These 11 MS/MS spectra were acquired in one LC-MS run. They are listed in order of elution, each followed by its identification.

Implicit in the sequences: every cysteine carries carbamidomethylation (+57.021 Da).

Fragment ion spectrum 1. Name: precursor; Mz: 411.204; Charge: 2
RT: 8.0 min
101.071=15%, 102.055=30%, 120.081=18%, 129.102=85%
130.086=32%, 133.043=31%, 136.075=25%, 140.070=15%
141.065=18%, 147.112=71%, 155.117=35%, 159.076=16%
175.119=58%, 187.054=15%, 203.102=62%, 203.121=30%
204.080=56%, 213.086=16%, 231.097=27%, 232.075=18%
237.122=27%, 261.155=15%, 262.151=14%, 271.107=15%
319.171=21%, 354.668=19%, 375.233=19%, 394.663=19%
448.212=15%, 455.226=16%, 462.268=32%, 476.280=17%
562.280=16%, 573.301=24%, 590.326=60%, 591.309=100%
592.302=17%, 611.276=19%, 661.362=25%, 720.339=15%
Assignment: TEESSIR
Certainty: very high, 99%
Also possible: -
Peaks accounted for: 175.119 is y1; 375.233 is y3; 462.268 is y4; 591.309 is y5; 231.097 is b2; 573.301 is y5-18; 213.086 is b2-18; 203.102 is a2; 102.055 is imm(E)

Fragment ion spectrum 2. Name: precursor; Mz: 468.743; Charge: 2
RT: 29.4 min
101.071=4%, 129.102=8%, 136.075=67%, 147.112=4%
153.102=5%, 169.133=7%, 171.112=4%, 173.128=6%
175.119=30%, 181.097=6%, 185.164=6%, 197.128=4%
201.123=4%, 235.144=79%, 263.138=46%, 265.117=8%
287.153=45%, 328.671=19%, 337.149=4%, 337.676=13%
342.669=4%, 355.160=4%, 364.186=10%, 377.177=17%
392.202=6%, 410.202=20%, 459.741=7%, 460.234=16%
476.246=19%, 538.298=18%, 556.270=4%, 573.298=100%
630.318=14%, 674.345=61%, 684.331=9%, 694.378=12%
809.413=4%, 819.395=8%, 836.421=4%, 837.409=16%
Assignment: VYTPVSDR
Certainty: very high, 99%
Also possible: -
Peaks accounted for: 175.119 is y1; 377.177 is y3; 476.246 is y4; 573.298 is y5; 287.153 is y5^2+; 674.345 is y6; 337.676 is y6^2+; 837.409 is y7; 263.138 is b2; 364.186 is b3; 556.270 is y5-17; 328.671 is y6-18^2+; 819.395 is y7-18; 410.202 is y7-18^2+; 235.144 is a2; 459.741 is prec-18^2+; 169.133 is internal-PV-28; 197.128 is internal-PV; 265.117 is internal-YT; 136.075 is imm(Y)

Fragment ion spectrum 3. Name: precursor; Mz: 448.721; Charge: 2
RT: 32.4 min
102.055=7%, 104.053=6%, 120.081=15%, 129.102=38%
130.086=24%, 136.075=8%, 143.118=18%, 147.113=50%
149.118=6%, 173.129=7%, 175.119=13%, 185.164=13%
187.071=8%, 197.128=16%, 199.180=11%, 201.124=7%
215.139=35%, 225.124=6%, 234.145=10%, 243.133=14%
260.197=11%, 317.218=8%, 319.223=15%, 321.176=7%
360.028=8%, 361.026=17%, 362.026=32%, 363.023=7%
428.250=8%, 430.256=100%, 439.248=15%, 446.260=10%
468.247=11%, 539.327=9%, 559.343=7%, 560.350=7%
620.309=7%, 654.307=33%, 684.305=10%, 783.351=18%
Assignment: LEADFSSK
Certainty: very high, 99%
Also possible: -
Peaks accounted for: 147.113 is y1; 234.145 is y2; 321.176 is y3; 468.247 is y4; 654.307 is y6; 783.351 is y7; 243.133 is b2; 129.102 is y1-18; 130.086 is y1-17; 225.124 is b2-18; 215.139 is a2; 102.055 is imm(E); 120.081 is imm(F)

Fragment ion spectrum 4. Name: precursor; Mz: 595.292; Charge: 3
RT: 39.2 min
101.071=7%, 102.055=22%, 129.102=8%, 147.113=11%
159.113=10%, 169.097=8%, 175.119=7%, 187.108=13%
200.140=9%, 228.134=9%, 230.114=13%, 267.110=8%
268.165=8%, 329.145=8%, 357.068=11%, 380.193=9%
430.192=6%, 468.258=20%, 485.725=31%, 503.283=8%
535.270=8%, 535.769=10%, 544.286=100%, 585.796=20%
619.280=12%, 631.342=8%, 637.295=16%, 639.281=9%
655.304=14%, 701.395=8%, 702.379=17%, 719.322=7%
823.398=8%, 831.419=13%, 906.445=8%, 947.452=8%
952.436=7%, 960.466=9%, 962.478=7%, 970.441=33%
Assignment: EHLTSSPAEEAQEQVK at M+1
Certainty: high, 90%
Also possible: -
Peaks accounted for: 147.113 is y1; 503.283 is y4; 631.342 is y5; 702.379 is y6; 831.419 is y7; 960.466 is y8; 267.110 is b2; 380.193 is b3; 655.304 is b6; 823.398 is b8; 952.436 is b9; 129.102 is y1-18; 637.295 is b6-18; 102.055 is a1; 329.145 is internal-EAQ; 101.071 is imm(Q)

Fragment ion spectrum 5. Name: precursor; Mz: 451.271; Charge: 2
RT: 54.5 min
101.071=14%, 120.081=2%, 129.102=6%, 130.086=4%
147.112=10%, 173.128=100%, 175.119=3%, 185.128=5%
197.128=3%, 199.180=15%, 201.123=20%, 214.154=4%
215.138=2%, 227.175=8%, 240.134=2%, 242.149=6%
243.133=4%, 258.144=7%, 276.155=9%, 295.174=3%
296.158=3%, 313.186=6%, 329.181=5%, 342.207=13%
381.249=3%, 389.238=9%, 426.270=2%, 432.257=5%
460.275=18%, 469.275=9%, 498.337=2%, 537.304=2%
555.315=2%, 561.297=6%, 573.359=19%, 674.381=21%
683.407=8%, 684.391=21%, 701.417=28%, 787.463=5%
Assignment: SLQIALEK
Certainty: very high, 99%
Also possible: -
Peaks accounted for: 147.112 is y1; 276.155 is y2; 389.238 is y3; 460.275 is y4; 573.359 is y5; 701.417 is y6; 201.123 is b2; 329.181 is b3; 129.102 is y1-18; 130.086 is y1-17; 258.144 is y2-18; 683.407 is y6-18; 684.391 is y6-17; 342.207 is y6-18^2+; 173.128 is a2; 185.128 is internal-IA; 214.154 is internal-LQ-28; 215.138 is internal-LE-28; 242.149 is internal-LQ; 243.133 is internal-LE; 313.186 is internal-QIA; 426.270 is internal-LQIA; 101.071 is imm(Q)
Another precursor seems to contribute: ILLESAVR (2+), giving 175.119 is y1; 227.175 is b2; 432.257 is y4; 561.297 is y5; 674.381 is y6; 787.463 is y7

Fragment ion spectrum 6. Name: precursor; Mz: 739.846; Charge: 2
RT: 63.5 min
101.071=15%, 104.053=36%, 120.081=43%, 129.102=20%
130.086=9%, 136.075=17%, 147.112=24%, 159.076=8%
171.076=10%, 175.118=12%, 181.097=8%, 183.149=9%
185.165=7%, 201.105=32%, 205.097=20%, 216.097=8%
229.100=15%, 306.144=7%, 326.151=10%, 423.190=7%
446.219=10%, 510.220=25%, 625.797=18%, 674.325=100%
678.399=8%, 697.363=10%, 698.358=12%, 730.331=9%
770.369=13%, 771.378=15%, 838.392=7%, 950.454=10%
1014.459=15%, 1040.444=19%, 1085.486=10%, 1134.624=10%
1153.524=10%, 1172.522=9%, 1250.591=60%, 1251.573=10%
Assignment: MPPLSDSSDVMTAK
Certainty: high, 90%
Also possible: -
Peaks accounted for: 147.112 is y1; 838.392 is y8; 1040.444 is y10; 1153.524 is y11; 1250.591 is y12; 625.797 is y12^2+; 674.325 is y13^2+; 229.100 is b2; 326.151 is b3; 129.102 is y1-18; 130.086 is y1-17; 201.105 is a2; 104.053 is imm(M)

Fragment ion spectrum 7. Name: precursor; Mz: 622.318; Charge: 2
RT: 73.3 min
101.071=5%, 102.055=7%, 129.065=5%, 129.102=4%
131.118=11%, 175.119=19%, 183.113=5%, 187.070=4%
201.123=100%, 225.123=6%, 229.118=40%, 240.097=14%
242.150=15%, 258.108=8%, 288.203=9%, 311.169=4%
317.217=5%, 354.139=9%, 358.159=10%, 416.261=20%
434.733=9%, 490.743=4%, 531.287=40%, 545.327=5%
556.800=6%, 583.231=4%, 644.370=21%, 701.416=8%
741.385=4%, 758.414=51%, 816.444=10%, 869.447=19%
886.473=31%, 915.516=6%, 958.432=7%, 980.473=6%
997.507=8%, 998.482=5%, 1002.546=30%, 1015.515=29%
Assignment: DLEQNLDQLR
Certainty: very high, 99%
Also possible: -
Peaks accounted for: 175.119 is y1; 288.203 is y2; 416.261 is y3; 531.287 is y4; 644.370 is y5; 758.414 is y6; 886.473 is y7; 1015.515 is y8; 229.118 is b2; 358.159 is b3; 741.385 is y6-17; 869.447 is y7-17; 434.733 is y7-18^2+; 997.507 is y8-18; 998.482 is y8-17; 583.231 is b5-17; 201.123 is a2; 240.097 is internal-EQ-18; 258.108 is internal-EQ; 101.071 is imm(Q); 102.055 is imm(E)
Another precursor seems to contribute: IQSVDGVIDGIK (2+), giving 242.150 is b2; 317.217 is y3; 545.327 is y5; 701.416 is y7; 816.444 is y8; 915.516 is y9; 1002.546 is y10

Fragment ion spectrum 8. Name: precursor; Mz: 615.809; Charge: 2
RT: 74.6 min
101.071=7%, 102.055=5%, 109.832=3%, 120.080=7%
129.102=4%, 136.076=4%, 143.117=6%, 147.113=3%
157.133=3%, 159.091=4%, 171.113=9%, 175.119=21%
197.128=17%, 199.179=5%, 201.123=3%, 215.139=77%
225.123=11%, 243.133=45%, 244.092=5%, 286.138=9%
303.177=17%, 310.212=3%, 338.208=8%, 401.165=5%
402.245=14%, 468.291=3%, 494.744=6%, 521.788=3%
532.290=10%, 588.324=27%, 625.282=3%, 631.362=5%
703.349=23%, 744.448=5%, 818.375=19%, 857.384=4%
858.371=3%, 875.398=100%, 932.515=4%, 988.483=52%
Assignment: ELLGDDWVQR
Certainty: very high, 99%
Also possible: -
Peaks accounted for: 175.119 is y1; 303.177 is y2; 402.245 is y3; 588.324 is y4; 703.349 is y5; 818.375 is y6; 875.398 is y7; 988.483 is y8; 494.744 is y8^2+; 243.133 is b2; 857.384 is y7-18; 858.371 is y7-17; 225.123 is b2-18; 338.208 is b3-18; 625.282 is b6-18; 102.055 is a1; 215.139 is a2; 143.117 is internal-LG-28; 171.113 is internal-LG; 286.138 is internal-LGD; 401.165 is internal-LGDD; 101.071 is imm(Q); 159.091 is imm(W)

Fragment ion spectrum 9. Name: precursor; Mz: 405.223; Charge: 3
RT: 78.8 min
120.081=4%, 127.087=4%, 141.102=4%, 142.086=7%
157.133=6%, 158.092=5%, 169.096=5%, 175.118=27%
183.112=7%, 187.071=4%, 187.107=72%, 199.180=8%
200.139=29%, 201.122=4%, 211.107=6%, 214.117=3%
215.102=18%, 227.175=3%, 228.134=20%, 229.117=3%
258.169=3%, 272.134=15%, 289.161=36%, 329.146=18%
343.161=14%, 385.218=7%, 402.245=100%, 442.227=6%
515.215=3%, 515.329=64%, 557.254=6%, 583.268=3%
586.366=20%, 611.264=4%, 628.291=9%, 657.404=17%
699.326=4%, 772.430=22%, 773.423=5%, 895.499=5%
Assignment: DVNLDAALLNR
Certainty: very high, 99%
Also possible: -
Peaks accounted for: 175.118 is y1; 289.161 is y2; 402.245 is y3; 515.329 is y4; 258.169 is y4^2+; 586.366 is y5; 657.404 is y6; 772.430 is y7; 215.102 is b2; 329.146 is b3; 442.227 is b4; 557.254 is b5; 628.291 is b6; 699.326 is b7; 158.092 is y1-17; 272.134 is y2-17; 385.218 is y3-17; 611.264 is b6-17; 187.107 is a2; 187.071 is internal-DA; 199.180 is internal-LL-28; 200.139 is internal-NL-28; 201.122 is internal-LD-28; 214.117 is internal-VN; 227.175 is internal-LL; 228.134 is internal-NL; 229.117 is internal-LD; 343.161 is internal-NLD

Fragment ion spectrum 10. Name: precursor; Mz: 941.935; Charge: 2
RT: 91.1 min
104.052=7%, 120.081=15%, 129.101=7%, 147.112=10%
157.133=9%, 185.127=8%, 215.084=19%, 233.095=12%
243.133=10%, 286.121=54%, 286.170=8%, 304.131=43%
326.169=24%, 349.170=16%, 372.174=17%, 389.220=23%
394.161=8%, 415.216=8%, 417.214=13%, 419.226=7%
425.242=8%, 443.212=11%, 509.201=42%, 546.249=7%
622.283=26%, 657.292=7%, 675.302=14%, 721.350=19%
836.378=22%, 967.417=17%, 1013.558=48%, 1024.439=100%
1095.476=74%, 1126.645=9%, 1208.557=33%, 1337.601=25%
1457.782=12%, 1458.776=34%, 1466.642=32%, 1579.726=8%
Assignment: MTAIEELAGMDVLCSDK
Certainty: very high, 99%
Also possible: -
Peaks accounted for: 147.112 is y1; 349.170 is y3; 509.201 is y4; 622.283 is y5; 721.350 is y6; 836.378 is y7; 967.417 is y8; 1024.439 is y9; 1095.476 is y10; 1208.557 is y11; 1337.601 is y12; 1466.642 is y13; 1579.726 is y14; 233.095 is b2; 304.131 is b3; 417.214 is b4; 675.302 is b6; 129.101 is y1-18; 215.084 is b2-18; 286.121 is b3-18; 657.292 is b6-18; 389.220 is a4; 157.133 is internal-AI-28; 185.127 is internal-AI; 243.133 is internal-IE; 372.174 is internal-IEE; 415.216 is internal-TAIE; 443.212 is internal-AIEE; 104.052 is imm(M)

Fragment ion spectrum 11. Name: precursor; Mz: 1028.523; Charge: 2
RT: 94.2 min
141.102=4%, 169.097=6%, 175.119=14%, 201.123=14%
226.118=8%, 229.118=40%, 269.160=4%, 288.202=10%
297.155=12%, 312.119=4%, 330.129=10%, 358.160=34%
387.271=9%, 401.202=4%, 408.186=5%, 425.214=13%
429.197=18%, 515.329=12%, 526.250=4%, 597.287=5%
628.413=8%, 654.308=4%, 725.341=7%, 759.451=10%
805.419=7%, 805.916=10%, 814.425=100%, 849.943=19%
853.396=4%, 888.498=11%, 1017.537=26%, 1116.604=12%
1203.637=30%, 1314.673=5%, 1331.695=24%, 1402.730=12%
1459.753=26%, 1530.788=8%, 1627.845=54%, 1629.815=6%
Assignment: VEEAPAGAQSVEEMLQVLR
Certainty: very high, 99%
Also possible: -
Peaks accounted for: 175.119 is y1; 288.202 is y2; 387.271 is y3; 515.329 is y4; 628.413 is y5; 759.451 is y6; 888.498 is y7; 1017.537 is y8; 1116.604 is y9; 1203.637 is y10; 1331.695 is y11; 1402.730 is y12; 1459.753 is y13; 1530.788 is y14; 1627.845 is y15; 814.425 is y15^2+; 849.943 is y16^2+; 229.118 is b2; 358.160 is b3; 429.197 is b4; 526.250 is b5; 597.287 is b6; 654.308 is b7; 725.341 is b8; 853.396 is b9; 1314.673 is y11-17; 805.419 is y15-18^2+; 805.916 is y15-17^2+; 201.123 is a2; 401.202 is a4; 141.102 is internal-AP-28; 169.097 is internal-AP; 226.118 is internal-PAG; 297.155 is internal-APAG; 312.119 is internal-EEA-18; 330.129 is internal-EEA; 425.214 is internal-PAGAQ

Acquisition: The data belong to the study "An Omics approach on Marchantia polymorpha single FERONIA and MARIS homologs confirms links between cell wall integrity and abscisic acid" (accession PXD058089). The sample analysed here came from Marchantia polymorpha. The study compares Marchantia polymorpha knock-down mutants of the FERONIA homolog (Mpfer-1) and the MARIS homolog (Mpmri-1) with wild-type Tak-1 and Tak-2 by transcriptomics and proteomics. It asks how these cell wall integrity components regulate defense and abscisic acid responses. Conditions of this sample: run type: fraction series; material: thallus with rhizoids; pooled conditions: Tak-1, Tak-2, Mpfer-1, Mpmri-1; extract: strong cation exchange fractionation; fraction: SCX fraction 5. Cleavage enzyme: trypsin. Instrument: Q Exactive Plus, HCD.